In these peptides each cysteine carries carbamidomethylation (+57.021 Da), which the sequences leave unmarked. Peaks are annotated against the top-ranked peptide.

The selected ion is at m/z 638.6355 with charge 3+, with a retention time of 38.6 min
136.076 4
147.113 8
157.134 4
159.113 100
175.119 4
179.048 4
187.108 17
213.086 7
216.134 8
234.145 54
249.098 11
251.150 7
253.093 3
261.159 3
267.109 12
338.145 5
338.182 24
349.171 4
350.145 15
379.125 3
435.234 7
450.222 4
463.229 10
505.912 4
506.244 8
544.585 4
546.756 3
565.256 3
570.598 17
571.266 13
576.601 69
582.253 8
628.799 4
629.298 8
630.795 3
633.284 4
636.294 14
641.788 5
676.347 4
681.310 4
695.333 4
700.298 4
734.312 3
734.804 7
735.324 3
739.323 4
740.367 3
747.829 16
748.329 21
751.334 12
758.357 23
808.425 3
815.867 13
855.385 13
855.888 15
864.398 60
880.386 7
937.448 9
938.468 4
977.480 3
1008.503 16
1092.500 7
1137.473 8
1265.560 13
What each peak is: {"159.113": "a2", "576.601": "y14^3+", "864.398": "y14^2+", "234.145": "y2", "758.357": "y12^2+", "187.108": "b2", "855.888": "y14-NH3^2+", "350.145": "PDH internal", "636.294": "y5", "1265.560": "y10", "855.385": "y14-H2O^2+", "815.867": "y13^2+", "751.334": "y6", "463.229": "PDHL internal", "1137.473": "y9", "216.134": "y2-H2O", "147.113": "y1", "251.150": "HL internal", "213.086": "PD internal", "450.222": "y4", "349.171": "y3", "633.284": "y10^2+", "681.310": "y11-NH3^2+", "630.795": "b11-H2O^2+", "253.093": "DH internal"}
Possible identities: {"SVPDHLKEQEDWTDSK": 0.99}
Mods: none
Formula: C82H124N22O31
Calculated mass: 1912.8803 Da
Precursor error: +2.3 ppm
Source protein: Intermembrane lipid transfer protein VPS13C (VPS13C, Q709C8)
Residues: 1912-1927
Precursor neutral mass: 1912.885 Da
Order not fixed by the main ion series: S1-V2, H5-L6, E8-E10
Apparently also in the isolation window: EHAELIEDYR [z=2] - y1 175.119, b2 267.109, b3 338.145, y2 338.182, y4 582.253, y5 695.333, y6 808.425, y8 1008.503

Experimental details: Biological source: Homo sapiens. Sample details: material: peripheral blood mononuclear cell nuclear extract; treatment: none (nuclear proteome); extract: nuclear extract, FASP digest; method: label-free, SAX fractionation; fraction: SAX pH 4. Frag. method: HCD.